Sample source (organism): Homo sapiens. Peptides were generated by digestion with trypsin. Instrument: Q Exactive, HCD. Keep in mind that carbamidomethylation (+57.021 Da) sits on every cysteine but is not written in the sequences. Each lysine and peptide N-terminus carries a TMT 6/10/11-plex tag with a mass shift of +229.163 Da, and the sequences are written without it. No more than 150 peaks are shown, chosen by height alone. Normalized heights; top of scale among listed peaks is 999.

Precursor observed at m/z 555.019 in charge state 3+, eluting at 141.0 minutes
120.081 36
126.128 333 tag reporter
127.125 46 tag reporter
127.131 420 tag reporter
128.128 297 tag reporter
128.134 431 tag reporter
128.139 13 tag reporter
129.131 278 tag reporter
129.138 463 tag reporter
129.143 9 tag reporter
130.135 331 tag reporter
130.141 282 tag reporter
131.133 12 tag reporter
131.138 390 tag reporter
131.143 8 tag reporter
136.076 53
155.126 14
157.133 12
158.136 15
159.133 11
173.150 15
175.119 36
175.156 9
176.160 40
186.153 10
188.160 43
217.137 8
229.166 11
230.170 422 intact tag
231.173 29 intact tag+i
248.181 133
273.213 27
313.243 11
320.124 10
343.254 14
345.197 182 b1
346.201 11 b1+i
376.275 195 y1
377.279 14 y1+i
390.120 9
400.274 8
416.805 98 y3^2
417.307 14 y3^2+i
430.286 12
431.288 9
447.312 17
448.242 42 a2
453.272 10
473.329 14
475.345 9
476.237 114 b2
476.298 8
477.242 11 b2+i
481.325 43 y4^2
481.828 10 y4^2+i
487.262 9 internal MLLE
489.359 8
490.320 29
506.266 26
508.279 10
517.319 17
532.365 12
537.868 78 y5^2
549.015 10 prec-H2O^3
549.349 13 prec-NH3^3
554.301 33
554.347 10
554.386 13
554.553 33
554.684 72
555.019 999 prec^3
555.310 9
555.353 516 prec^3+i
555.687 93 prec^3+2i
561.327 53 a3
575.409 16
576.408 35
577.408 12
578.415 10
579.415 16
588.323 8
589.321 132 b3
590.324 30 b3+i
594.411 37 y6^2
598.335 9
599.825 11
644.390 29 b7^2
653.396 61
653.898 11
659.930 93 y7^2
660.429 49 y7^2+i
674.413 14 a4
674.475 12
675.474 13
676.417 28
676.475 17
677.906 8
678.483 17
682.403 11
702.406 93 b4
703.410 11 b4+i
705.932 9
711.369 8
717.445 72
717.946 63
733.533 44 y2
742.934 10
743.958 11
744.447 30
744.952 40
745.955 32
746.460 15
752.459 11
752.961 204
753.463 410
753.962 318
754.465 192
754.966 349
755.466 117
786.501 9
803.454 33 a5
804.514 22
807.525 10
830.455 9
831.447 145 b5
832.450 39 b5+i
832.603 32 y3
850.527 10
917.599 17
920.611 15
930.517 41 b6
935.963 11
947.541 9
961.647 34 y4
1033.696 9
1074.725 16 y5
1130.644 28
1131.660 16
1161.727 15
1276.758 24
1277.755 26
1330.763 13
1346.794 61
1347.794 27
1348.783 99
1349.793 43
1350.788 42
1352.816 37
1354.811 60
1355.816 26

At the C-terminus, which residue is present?
Lysine (K)

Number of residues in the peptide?
8 residues.

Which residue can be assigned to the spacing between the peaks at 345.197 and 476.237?
It works out to 131.040, which fits methionine (M) (residue mass 131.040).

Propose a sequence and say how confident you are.
DMLLEVKK, probability 0.99